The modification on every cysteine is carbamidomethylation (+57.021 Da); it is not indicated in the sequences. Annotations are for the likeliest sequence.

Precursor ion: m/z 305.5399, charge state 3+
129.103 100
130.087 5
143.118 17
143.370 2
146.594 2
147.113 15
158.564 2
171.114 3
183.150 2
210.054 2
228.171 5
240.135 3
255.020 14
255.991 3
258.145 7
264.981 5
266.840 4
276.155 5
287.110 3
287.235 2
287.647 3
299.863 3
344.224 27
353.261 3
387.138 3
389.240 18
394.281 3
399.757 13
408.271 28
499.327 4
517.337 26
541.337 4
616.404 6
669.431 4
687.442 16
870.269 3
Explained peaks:
147.113 y1 +K
276.155 y2 +E
389.240 y3 +L
517.337 y4 +K
616.404 y5 +V
687.442 y6 +A
344.224 y6 2+
408.271 y7 2+ +K
228.171 b2 +VK
129.103 y1-H2O
130.087 y1-NH3
258.145 y2-H2O
499.327 y4-H2O
669.431 y6-H2O
399.757 y7-NH3 2+
299.863 prec-NH3 3+
143.118 int(AV-CO)
171.114 int(AV)
Possible peptides:
1. VKAVKLEK [near certain]
Modifications: none | Elemental formula: C42H79N11O11 | Mass error: +2.0 ppm | Intensity explained: 83% | Source protein: GrpE protein homolog 2, mitochondrial (GRPEL2, Q8TAA5) | Protein positions: 64-71 | Organism: Homo sapiens | Precursor neutral mass: 913.598 Da | Residues the ladder does not order: none

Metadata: The sample analysed here came from Homo sapiens. Peptides were generated by digestion with trypsin. These are HCD spectra.